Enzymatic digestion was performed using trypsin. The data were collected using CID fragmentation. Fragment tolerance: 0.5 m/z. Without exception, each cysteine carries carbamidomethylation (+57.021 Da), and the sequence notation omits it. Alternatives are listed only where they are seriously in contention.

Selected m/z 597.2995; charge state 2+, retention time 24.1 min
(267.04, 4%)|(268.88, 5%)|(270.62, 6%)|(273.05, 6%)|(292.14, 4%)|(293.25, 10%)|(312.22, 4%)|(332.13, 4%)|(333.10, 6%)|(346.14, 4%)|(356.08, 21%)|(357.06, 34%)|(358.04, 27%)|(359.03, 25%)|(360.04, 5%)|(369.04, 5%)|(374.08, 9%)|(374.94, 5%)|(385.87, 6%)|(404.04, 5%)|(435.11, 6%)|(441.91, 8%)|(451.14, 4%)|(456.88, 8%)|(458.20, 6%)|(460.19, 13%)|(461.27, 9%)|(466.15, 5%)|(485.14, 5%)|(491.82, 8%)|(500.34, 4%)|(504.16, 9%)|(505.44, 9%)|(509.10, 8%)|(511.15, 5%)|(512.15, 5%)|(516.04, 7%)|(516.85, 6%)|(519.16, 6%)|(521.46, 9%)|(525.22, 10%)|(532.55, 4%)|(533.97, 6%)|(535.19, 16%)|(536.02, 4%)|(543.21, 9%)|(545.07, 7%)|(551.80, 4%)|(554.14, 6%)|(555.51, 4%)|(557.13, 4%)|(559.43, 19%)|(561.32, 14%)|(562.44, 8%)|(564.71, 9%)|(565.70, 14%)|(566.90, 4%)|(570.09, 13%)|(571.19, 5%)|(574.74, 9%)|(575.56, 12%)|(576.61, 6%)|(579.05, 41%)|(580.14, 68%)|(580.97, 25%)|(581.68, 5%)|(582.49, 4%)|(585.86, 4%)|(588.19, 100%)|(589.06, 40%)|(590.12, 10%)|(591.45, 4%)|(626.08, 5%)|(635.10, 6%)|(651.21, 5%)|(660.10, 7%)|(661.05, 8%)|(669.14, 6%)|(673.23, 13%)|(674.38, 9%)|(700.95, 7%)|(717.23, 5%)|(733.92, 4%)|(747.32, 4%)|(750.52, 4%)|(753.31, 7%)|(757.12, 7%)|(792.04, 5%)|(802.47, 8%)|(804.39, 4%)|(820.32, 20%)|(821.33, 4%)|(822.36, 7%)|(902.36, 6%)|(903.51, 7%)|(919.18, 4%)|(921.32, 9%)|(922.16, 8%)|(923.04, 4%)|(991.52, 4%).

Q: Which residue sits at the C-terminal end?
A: The residue is lysine (K).

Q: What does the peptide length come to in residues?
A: It contains 12 residues.

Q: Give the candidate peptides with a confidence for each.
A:
- GSGATFNVQQGK (confident, 99%)

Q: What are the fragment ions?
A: 332.13 = y3 | 460.19 = y4 | 559.43 = y5 | 673.23 = y6 | 820.32 = y7 | 921.32 = y8 | 525.22 = y10 2+ | 273.05 = b4 | 374.08 = b5 | 635.10 = b7 | 356.08 = b5-H2O | 717.23 = b8-NH3 | 346.14 = a5 | 588.19 = parent-H2O 2+ | 821.33 = y7 isotope

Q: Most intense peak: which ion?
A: m/z 588.19 is due to parent-H2O 2+, that is, the whole peptide after loss of water.

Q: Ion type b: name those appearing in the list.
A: b4, b5 and b7.